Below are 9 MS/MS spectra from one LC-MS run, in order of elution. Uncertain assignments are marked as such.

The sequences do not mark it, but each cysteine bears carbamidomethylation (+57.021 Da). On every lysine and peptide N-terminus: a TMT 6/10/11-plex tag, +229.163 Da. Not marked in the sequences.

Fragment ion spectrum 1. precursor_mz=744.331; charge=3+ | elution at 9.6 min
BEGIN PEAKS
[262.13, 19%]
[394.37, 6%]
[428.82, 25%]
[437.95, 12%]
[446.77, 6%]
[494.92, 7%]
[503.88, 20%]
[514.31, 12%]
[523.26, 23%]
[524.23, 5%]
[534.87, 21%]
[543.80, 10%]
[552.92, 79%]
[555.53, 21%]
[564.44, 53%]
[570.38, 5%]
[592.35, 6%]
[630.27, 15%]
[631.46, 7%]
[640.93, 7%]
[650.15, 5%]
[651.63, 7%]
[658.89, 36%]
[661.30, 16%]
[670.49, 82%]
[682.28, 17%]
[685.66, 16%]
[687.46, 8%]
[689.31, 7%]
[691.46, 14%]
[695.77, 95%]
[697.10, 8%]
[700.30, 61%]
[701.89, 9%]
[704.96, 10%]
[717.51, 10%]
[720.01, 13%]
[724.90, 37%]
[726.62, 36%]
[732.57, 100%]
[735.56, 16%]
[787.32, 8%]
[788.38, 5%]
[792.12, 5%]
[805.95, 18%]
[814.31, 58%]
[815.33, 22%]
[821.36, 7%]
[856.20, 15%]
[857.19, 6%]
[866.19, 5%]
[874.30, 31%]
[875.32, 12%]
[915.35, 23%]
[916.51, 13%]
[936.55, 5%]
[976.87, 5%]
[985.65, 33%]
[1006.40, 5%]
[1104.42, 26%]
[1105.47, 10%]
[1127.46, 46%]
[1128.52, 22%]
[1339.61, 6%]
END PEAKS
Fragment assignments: {"670.49": "y13++", "552.92": "b8++", "814.31": "y8", "564.44": "y11++", "1127.46": "y11", "658.89": "b10++", "985.65": "b17++", "874.30": "b6-H2O", "1104.42": "b8", "523.26": "b3-H3PO4", "915.35": "y9", "815.33": "y8 isotope", "1128.52": "y11 isotope", "503.88": "b8-H3PO4++", "262.13": "y2", "805.95": "y16++", "661.30": "y13-H2O++", "630.27": "y6", "916.51": "y9 isotope", "875.32": "b6-H2O isotope", "1105.47": "b8 isotope", "704.96": "y14-H2O++", "787.32": "b5-H2O", "631.46": "y6 isotope", "1339.61": "y13", "592.35": "b9-H2O++", "936.55": "b17-H3PO4++", "524.23": "b3-H3PO4 isotope", "1006.40": "b8-H3PO4", "788.38": "b5-H2O isotope"}
Suggested sequence: SHS[Phospho]PSSPDPDTPSPVGDSR
Chance of being right: 60%
Other candidates: SHSPSS[Phospho]PDPDTPSPVGDSR (prob. 25%); SHSPS[Phospho]SPDPDTPSPVGDSR (prob. 5%)
These differ only in where the modification sits.
From protein: Stromal interaction molecule 1 (STIM1, Q13586)

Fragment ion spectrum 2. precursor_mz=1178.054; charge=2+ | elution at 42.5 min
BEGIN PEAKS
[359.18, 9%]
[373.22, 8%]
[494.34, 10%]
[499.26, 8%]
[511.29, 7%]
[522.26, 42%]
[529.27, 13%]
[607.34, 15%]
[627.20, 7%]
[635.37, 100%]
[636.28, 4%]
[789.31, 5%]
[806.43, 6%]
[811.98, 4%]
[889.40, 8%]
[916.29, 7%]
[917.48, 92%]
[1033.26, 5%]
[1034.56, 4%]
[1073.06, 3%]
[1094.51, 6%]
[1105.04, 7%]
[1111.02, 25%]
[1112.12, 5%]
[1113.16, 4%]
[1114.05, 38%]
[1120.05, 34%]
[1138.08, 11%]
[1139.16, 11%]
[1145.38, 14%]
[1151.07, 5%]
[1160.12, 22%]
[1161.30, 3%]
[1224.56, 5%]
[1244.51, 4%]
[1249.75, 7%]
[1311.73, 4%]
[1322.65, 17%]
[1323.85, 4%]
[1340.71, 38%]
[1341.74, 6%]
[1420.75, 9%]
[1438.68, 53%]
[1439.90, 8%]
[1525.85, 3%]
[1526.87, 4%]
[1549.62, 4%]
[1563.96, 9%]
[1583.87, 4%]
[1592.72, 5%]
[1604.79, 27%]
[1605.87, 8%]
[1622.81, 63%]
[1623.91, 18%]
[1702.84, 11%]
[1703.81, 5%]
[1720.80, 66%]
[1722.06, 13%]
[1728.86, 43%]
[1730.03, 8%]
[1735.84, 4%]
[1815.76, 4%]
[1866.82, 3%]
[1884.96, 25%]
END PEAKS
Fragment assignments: {"635.37": "b3", "917.48": "b6", "1720.80": "y16", "1622.81": "y16-H3PO4", "1438.68": "y13", "1728.86": "b14", "522.26": "b2", "1340.71": "y13-H3PO4", "1884.96": "b16-H3PO4", "1623.91": "y16-H3PO4 isotope", "607.34": "a3", "529.27": "y5-H3PO4", "1702.84": "y16-H2O", "494.34": "a2", "359.18": "b1", "889.40": "a6", "1730.03": "b14 isotope", "373.22": "y3", "627.20": "y5", "916.29": "y8", "1341.74": "y13-H3PO4 isotope", "1094.51": "b8-NH3", "789.31": "b5", "1224.56": "b9", "811.98": "y16-H3PO4++", "1244.51": "y11", "1526.87": "b12", "1735.84": "y17-H3PO4", "1311.73": "b10", "636.28": "b3 isotope", "1549.62": "y14-NH3", "1525.85": "y15-H3PO4"}
Suggested sequence: EYIPGQPPLSQSSDSS[Phospho]PTR
Chance of being right: 95%
PTMs: phosphorylation on S16
Theoretical neutral mass: 2354.0994 Da
Bonds covered: 12 of 18
From protein: Bifunctional glutamate/proline--tRNA ligase (EPRS1, P07814)

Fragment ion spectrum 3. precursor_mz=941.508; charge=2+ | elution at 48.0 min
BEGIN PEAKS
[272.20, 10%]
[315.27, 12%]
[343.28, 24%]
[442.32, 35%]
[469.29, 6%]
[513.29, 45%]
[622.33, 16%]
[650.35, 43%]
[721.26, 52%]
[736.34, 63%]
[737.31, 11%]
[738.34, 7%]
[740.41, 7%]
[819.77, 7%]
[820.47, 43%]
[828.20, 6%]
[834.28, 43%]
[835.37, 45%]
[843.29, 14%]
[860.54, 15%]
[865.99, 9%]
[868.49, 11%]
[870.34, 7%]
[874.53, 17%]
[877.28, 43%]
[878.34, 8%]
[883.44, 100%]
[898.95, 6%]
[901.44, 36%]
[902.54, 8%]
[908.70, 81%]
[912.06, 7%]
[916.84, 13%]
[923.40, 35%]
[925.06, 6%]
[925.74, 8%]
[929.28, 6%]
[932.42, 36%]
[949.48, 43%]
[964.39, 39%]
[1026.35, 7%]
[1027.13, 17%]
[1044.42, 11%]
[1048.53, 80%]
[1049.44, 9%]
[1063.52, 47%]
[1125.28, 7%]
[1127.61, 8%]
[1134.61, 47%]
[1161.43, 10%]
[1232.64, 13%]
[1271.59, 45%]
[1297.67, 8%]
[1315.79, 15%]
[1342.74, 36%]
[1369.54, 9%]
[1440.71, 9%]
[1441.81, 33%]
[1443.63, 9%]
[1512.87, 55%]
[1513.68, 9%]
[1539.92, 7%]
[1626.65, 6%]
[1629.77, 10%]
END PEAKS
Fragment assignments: {"1048.53": "b8", "736.34": "y7-H3PO4", "1512.87": "b13-H3PO4", "1134.61": "y11-H3PO4", "1063.52": "y10-H3PO4", "835.37": "y8-H3PO4", "513.29": "b3", "1271.59": "y12-H3PO4", "834.28": "y7", "650.35": "b4", "949.48": "b7", "820.47": "b6", "964.39": "y9-H3PO4", "1342.74": "y13-H3PO4", "932.42": "p-H2O++", "442.32": "b2", "1441.81": "y14-H3PO4", "343.28": "b1", "622.33": "a4", "1315.79": "b11", "1232.64": "y11", "315.27": "a1", "737.31": "y6", "1044.42": "y9-H2O", "272.20": "y2", "1161.43": "y10", "1440.71": "y13", "1049.44": "b8 isotope", "1369.54": "y12", "1513.68": "b13-H3PO4 isotope", "1127.61": "b9-H2O", "1297.67": "b11-H2O", "469.29": "y4-H3PO4"}
Suggested sequence: IVAHAVEVPAVQS[Phospho]PR
Chance of being right: 99%
PTMs: phosphorylation on S13
Theoretical neutral mass: 1881.0076 Da
Bonds covered: 11 of 14
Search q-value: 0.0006
From protein: Sororin (CDCA5, Q96FF9)

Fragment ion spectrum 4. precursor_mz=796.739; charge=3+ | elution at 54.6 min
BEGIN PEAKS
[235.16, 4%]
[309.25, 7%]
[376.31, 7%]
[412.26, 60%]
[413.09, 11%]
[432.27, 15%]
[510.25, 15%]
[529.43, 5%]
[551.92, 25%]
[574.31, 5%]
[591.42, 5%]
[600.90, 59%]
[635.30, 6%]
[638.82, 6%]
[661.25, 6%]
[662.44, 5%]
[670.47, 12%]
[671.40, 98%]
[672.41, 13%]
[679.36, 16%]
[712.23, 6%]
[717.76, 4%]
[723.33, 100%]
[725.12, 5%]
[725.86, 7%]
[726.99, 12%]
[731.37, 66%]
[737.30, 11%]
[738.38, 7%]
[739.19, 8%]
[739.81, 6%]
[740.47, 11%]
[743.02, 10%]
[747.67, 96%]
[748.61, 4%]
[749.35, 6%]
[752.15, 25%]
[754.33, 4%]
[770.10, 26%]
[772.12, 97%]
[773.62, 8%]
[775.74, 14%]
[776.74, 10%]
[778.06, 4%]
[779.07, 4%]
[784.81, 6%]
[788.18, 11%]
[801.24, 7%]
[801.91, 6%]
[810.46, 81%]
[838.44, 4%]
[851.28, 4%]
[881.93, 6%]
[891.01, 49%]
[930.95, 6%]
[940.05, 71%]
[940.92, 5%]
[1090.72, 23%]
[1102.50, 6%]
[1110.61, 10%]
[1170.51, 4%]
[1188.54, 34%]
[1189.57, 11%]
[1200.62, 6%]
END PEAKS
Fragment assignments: {"671.40": "y4", "810.46": "b14-H3PO4++", "940.05": "y16++", "412.26": "b2-H3PO4", "600.90": "y8++", "891.01": "y16-H3PO4++ or y15++", "1188.54": "b10", "551.92": "y8-H3PO4++", "1090.72": "b10-H3PO4", "510.25": "b2", "775.74": "b13++", "672.41": "y4 isotope", "726.99": "b13-H3PO4++", "740.47": "y5-H3PO4", "1189.57": "b10 isotope", "413.09": "b2-H3PO4 isotope", "376.31": "y1", "1200.62": "y8", "1102.50": "y8-H3PO4", "574.31": "y3", "838.44": "y5"}
Suggested sequence: LS[Phospho]PPVASGGIPHQS[Phospho]PPTK
Chance of being right: 85%
Other candidates: LSPPVAS[Phospho]GGIPHQS[Phospho]PPTK (prob. 10%)
These differ only in where the modification sits.
PTMs: phosphorylation on S2 and phosphorylation on S14
Theoretical neutral mass: 2387.2057 Da
Bonds covered: 6 of 17
From protein: Msx2-interacting protein (SPEN, Q96T58)

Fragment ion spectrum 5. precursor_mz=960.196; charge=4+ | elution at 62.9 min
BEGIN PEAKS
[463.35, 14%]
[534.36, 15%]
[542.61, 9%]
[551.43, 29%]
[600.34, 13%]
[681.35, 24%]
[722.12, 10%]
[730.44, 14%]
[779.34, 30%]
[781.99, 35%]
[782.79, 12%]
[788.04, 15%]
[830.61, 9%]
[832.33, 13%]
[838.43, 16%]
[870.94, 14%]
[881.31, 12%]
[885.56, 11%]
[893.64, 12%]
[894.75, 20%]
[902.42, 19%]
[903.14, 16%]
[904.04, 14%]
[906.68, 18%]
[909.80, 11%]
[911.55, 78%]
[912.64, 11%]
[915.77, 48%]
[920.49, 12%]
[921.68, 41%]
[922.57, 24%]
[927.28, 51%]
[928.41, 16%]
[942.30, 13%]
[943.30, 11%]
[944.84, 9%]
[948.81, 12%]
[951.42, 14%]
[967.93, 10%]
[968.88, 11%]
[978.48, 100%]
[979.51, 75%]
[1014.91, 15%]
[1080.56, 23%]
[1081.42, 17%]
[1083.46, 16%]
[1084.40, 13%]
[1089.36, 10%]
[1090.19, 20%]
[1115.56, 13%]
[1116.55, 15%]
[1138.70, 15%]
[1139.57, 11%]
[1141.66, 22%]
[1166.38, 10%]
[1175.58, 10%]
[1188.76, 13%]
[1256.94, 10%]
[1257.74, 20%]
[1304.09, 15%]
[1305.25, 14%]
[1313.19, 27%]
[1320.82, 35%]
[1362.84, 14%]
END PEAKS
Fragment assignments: {"978.48": "y7", "979.51": "y7 isotope", "921.68": "b21-H3PO4+++", "781.99": "y12++", "779.34": "b10++", "551.43": "b7-H3PO4++", "1313.19": "b20-H3PO4++", "681.35": "y4", "1083.46": "y17++", "534.36": "y3", "788.04": "b11-H3PO4++", "1138.70": "b16++", "730.44": "b10-H3PO4++", "463.35": "y2", "600.34": "b7++", "1115.56": "y8", "881.31": "y6", "1089.36": "b16-H3PO4++", "830.61": "b4"}
Suggested sequence: KSGVSS[Phospho]DNEDDDDEEDGNYLHPSLFASK
Chance of being right: 45%
Other candidates: KSGVS[Phospho]SDNEDDDDEEDGNYLHPSLFASK (prob. 40%); KS[Phospho]GVSSDNEDDDDEEDGNYLHPSLFASK (prob. 10%)
These differ only in where the modification sits.
From protein: Splicing factor, suppressor of white-apricot homolog (SFSWAP, Q12872)

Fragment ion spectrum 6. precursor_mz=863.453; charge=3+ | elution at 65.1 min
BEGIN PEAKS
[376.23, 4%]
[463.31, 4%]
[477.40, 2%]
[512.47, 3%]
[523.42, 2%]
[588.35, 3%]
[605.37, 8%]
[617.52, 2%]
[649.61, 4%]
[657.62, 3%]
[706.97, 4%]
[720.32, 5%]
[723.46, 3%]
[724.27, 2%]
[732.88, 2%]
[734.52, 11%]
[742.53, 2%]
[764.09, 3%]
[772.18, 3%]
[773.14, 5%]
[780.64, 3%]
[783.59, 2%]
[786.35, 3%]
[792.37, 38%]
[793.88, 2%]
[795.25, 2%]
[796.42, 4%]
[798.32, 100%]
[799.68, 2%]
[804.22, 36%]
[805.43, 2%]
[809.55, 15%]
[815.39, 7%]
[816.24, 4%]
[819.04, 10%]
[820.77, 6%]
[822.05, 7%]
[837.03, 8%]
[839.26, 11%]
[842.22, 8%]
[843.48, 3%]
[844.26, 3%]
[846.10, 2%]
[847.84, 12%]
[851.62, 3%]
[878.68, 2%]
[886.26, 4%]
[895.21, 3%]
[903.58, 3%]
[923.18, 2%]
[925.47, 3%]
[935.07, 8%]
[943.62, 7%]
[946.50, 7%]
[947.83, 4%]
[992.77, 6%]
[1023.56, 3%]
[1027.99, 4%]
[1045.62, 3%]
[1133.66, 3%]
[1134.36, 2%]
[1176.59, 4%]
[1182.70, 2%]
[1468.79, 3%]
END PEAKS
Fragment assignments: {"734.52": "y11++", "935.07": "b12++", "605.37": "y3", "946.50": "y6", "943.62": "b13-H3PO4++", "815.39": "y5-H2O", "822.05": "b10++", "720.32": "y4", "773.14": "b10-H3PO4++", "886.26": "b12-H3PO4++", "1176.59": "y8", "706.97": "b8++", "376.23": "y1", "816.24": "y5-H2O isotope", "1023.56": "b5-H3PO4", "1045.62": "y7", "512.47": "b5-H3PO4++", "723.46": "b9-H3PO4++", "477.40": "y2"}
Suggested sequence: ISS[Phospho]KS[Phospho]PGHMVILDQTK
Chance of being right: 50%
Other candidates: IS[Phospho]SKS[Phospho]PGHMVILDQTK (prob. 40%); IS[Phospho]S[Phospho]KSPGHMVILDQTK (prob. 5%)
These differ only in where the modification sits.
From protein: SAFB-like transcription modulator (SLTM, Q9NWH9)

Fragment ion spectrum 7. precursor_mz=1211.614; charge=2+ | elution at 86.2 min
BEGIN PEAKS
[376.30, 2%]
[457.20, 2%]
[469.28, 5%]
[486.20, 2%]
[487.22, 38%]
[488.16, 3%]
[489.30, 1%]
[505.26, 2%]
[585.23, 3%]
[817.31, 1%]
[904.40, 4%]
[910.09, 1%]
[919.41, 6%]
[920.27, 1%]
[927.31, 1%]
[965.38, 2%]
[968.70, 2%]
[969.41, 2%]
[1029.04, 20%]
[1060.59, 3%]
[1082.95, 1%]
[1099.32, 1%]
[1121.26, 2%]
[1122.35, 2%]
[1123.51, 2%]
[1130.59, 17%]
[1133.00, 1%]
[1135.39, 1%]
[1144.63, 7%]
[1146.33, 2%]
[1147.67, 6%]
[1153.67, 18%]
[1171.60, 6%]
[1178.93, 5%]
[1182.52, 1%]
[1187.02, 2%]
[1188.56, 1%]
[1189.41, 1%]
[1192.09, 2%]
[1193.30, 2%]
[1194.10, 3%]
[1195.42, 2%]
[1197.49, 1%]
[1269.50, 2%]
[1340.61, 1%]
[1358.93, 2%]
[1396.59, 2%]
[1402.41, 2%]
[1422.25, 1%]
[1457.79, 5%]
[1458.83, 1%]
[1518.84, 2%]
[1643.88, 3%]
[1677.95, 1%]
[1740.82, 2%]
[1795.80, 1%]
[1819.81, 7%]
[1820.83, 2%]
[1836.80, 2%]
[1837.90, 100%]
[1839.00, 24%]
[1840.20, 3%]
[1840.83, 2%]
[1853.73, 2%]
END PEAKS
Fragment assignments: {"1837.90": "y15", "487.22": "b3-H3PO4", "1839.00": "y15 isotope", "1819.81": "y15-H2O", "919.41": "y15++", "1457.79": "y11", "904.40": "y6", "1643.88": "y13", "585.23": "b3", "1060.59": "y8", "488.16": "b3-H3PO4 isotope", "1458.83": "y11 isotope"}
Suggested sequence: SST[Phospho]PPGESYFGVSSLQLK
Chance of being right: 45%
Other candidates: S[Phospho]STPPGESYFGVSSLQLK (prob. 30%); SS[Phospho]TPPGESYFGVSSLQLK (prob. 25%)
These differ only in where the modification sits.
From protein: Serine/arginine repetitive matrix protein 2 (SRRM2, Q9UQ35)

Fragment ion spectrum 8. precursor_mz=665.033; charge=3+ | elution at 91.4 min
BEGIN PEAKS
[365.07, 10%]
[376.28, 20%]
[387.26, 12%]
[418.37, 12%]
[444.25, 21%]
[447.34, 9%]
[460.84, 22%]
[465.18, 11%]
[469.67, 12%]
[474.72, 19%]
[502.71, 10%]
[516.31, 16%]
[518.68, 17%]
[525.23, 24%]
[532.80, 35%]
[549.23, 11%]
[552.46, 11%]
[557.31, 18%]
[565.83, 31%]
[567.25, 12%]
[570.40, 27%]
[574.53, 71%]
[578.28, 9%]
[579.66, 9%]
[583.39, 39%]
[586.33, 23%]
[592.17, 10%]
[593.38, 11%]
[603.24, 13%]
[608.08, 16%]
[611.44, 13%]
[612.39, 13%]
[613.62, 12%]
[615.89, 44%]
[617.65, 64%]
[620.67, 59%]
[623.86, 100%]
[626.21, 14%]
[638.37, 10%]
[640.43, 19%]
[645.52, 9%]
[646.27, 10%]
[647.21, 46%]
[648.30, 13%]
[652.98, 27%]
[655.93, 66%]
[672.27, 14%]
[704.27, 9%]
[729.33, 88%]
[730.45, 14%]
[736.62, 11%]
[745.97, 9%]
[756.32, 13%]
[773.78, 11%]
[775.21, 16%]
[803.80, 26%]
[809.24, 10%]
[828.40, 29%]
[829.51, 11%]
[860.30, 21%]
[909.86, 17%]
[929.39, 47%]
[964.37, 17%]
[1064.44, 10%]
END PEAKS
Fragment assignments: {"623.86": "b10-H2O++", "729.33": "y7", "929.39": "y9", "583.39": "b9++", "532.80": "b8++", "828.40": "y8", "570.40": "y11++", "803.80": "b14++", "586.33": "b4", "444.25": "y4", "557.31": "y5", "909.86": "b16++", "730.45": "y7 isotope", "672.27": "y6", "756.32": "b6-H3PO4", "387.26": "y3", "465.18": "y9++", "829.51": "y8 isotope", "1064.44": "b8", "704.27": "y13++"}
Suggested sequence: TALATS[Phospho]PITVGDLGIVR
Chance of being right: 75%
Other candidates: TALAT[Phospho]SPITVGDLGIVR (prob. 25%)
These differ only in where the modification sits.
From protein: Probable splicing factor YJU2B (YJU2B, P13994)

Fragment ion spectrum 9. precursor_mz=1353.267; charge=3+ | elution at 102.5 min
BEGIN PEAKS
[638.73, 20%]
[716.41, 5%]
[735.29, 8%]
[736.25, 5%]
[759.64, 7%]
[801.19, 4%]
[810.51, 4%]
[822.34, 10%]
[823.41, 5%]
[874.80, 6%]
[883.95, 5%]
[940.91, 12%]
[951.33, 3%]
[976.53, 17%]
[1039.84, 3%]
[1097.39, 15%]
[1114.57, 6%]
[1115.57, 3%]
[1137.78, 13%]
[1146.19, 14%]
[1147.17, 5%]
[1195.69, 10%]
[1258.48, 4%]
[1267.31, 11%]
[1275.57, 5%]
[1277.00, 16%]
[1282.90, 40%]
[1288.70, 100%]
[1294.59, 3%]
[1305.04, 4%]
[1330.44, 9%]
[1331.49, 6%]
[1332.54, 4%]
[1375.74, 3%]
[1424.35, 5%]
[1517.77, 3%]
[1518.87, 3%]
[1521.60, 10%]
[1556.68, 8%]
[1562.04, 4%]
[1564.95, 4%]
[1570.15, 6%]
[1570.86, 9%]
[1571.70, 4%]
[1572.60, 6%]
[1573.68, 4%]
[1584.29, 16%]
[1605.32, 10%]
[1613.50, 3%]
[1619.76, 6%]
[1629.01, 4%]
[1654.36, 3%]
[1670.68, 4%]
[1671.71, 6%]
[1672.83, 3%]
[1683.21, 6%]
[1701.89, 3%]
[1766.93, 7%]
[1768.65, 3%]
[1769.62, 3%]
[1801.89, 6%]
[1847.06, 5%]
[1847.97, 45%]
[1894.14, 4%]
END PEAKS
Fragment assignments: {"638.73": "b7++", "1097.39": "y10-NH3", "1137.78": "y21-H2O++", "940.91": "b12++", "822.34": "y8", "1330.44": "y12", "1570.86": "y28-H2O++", "735.29": "y7", "1331.49": "y12 isotope", "1671.71": "y30++", "1114.57": "y10", "823.41": "y8 isotope", "736.25": "y7 isotope", "716.41": "b2", "1275.57": "b7", "1670.68": "y16-H3PO4", "951.33": "y9", "1769.62": "y16 isotope", "1517.77": "b9", "1115.57": "y10 isotope", "1768.65": "y16", "1613.50": "b25-H3PO4++", "1518.87": "b9 isotope"}
Suggested sequence: EKPSFIDLETFNAGS[Phospho]DVGS[Phospho]DSEYESPFMGGAR
Chance of being right: 30%
Other candidates: EKPSFIDLET[Phospho]FNAGSDVGS[Phospho]DSEYESPFMGGAR (prob. 20%); EKPSFIDLETFNAGS[Phospho]DVGSDS[Phospho]EYESPFMGGAR (prob. 15%); EKPSFIDLET[Phospho]FNAGSDVGSDS[Phospho]EYESPFMGGAR (prob. 10%)
These differ only in where the modification sits.

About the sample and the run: Material from Homo sapiens was analysed. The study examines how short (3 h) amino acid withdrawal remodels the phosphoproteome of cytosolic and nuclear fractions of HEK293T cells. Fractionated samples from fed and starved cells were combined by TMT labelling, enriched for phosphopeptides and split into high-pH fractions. Nuclear/cytosolic fractionation; LysC/trypsin digestion, TMT labelling and pooling, Fe-NTA phosphopeptide enrichment, high-pH reversed-phase fractionation (6 fractions); nanoLC on Accucore150 C18, Orbitrap Fusion Lumos, SPS-MS3 TMT. Recorded for this sample: strain: HEK293T; material: cells; extract: phosphopeptide enrichment (Fe-NTA); fraction: 6. The proteins underwent trypsin digestion. Which instrument and fragmentation? Orbitrap Fusion Lumos and CID. The fragment scans are low resolution (about ±0.5 m/z).